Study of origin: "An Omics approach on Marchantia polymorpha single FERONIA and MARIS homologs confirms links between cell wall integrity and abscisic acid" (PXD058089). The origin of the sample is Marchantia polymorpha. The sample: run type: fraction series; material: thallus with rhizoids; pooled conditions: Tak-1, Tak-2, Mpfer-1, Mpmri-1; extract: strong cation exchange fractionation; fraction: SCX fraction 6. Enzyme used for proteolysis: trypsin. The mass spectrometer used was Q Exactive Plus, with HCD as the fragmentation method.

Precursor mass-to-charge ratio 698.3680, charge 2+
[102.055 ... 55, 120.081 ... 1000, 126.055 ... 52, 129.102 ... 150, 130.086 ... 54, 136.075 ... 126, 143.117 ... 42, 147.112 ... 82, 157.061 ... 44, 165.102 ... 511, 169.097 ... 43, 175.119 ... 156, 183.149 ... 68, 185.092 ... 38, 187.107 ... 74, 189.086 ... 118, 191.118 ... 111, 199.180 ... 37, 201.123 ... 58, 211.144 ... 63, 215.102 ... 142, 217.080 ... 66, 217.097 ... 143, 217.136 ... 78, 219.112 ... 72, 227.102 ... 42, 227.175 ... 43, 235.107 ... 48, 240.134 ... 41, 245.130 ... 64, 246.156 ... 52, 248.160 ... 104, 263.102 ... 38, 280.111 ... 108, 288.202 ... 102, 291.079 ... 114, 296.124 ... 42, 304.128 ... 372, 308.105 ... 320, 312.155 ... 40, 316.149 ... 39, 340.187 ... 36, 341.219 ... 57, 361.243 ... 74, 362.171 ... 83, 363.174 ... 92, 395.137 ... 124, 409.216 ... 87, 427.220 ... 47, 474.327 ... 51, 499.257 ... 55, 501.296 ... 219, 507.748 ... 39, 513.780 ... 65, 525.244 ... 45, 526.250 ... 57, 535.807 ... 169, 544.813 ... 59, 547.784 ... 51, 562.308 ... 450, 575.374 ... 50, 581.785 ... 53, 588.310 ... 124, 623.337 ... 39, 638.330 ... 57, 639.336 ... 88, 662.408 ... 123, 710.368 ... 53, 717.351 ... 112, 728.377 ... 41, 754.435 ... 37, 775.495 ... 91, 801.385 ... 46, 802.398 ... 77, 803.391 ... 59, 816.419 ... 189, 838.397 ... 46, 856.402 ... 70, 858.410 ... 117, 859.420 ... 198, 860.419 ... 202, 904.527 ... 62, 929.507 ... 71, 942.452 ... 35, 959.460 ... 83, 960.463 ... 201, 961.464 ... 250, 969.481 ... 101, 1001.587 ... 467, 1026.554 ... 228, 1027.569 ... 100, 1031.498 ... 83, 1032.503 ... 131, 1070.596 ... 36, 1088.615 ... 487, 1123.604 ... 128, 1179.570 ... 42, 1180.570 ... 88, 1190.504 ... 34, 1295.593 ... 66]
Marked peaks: 147.112 (y1), 248.160 (y2), 361.243 (y3), 474.327 (y4), 575.374 (y5), 662.408 (y6), 775.495 (y7), 904.527 (y8), 1001.587 (y9), 501.296 (y9++), 1088.615 (y10), 544.813 (y10++), 308.105 (b2), 395.137 (b3), 129.102 (y1-H2O), 130.086 (y1-NH3), 1070.596 (y10-H2O), 535.807 (y10-H2O++), 280.111 (a2), 340.187 (PEL internal), 427.220 (SPEL internal), 102.055 (Imm-E), 120.081 (Imm-F)
Proposed peptide: FC(+57.02)SPELSTIITK, probable
Mods: carbamidomethylation on C2 | Elemental formula: C62H102N14O20S | Monoisotopic mass: 1394.7116 Da | Bonds covered: 10 of 11 | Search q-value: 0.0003 | Protein match: Alpha-1,4 glucan phosphorylase (AXG93_1335s1250, A0A176W7D3) | Position in protein: 505-516 | Taxon: Marchantia polymorpha | Precursor neutral mass: 1394.721 Da